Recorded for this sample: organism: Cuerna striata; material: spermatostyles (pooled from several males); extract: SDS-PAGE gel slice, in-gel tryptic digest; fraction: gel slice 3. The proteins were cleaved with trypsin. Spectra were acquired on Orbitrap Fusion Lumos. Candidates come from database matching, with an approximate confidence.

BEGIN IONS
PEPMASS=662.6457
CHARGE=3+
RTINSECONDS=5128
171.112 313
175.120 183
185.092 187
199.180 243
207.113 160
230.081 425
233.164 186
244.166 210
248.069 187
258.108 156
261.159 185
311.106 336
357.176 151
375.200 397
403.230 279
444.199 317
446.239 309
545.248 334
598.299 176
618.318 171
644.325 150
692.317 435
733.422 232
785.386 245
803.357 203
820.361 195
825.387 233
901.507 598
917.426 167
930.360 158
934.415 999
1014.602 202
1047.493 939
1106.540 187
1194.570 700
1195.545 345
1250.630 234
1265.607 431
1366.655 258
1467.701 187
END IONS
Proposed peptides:
1. GISC(+57.02)TTTAFLNQFTC(+57.02)HK | firm
Explained intensity: 51%
Backbone bonds with an ion: 10 of 16
Source protein: Cytosol aminopeptidase (g.23115, A0A1B6EK62)
Residues: 484-500
Neutral mass: 1984.915 Da
Fragment matches:
b2+	171.11
int. FL-CO	233.16
int. SC(+57.02)	248.07
int. FL	261.16
int. FLN	375.20
y3+	444.20
int. AFLN	446.24
y4+	545.25
y5+	692.32
y7+	934.42
y8+	1047.49
y9+	1194.57
y10+	1265.61
y11+	1366.66
y12+	1467.70